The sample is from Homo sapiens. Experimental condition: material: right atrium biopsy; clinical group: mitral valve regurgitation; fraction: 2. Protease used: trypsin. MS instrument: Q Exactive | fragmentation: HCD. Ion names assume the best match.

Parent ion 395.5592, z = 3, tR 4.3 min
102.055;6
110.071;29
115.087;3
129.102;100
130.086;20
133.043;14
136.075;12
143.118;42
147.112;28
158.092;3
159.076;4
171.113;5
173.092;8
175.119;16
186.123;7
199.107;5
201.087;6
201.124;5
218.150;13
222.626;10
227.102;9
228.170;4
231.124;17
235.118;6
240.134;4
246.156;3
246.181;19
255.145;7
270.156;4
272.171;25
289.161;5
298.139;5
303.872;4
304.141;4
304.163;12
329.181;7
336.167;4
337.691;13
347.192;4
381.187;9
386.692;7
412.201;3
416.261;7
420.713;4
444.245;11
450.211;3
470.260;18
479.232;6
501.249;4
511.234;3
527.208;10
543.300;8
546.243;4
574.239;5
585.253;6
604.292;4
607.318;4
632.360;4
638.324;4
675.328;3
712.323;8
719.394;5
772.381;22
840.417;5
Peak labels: 129.102 y1-H2O; 147.112 y1; 772.381 y7; 130.086 y1-NH3; 246.181 y2; 543.300 y10^2; 386.692 y7^2; 102.055 E immonium; 228.170 b2; 604.292 y5; 675.328 y6
Match: VKGKPAENDVK [confident, 99%]
Modifications: none | Precursor error: -0.3 ppm | Matched intensity: 33% | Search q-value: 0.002 | From protein: Ubiquitin-like domain-containing CTD phosphatase 1 (UBLCP1, Q8WVY7) | Species: Homo sapiens | Observed mass: 1183.656 Da